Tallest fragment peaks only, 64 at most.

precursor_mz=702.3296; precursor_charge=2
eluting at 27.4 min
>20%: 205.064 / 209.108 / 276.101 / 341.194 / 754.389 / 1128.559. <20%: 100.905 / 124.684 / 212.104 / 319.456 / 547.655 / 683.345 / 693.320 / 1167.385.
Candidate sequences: {"M[Oxidation]GATSSVAGDAVHGK": 0.90}
Theoretical neutral mass: 1402.6511 Da; Bonds covered: 5 of 14; Protein match: DUF917 domain-containing protein (BSQ49_05980, A0A3S6QP33); Position in protein: 181-195; Observed mass: 1402.645 Da; Residues the ladder does not order: M1-G2, T4-V7, G9-V12, H13-K15
Labelled peaks: 205.06: b2, 276.10: b3, 341.19: y3, 754.39: y8, 1128.56: y12, 683.35: y7, 693.32: parent-H2O^2, 212.10: b3-CH4SO

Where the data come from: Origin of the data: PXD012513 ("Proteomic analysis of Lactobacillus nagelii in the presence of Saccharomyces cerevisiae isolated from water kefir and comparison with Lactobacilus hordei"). Sample conditions: organism: Liquorilactobacillus hordei; strain: TMW 1.1822; material: whole culture cells; treatment: none (single culture); time: 10 hour; medium: water kefir medium. Digestion was done with trypsin. Data were collected with HCD fragmentation on Q Exactive HF.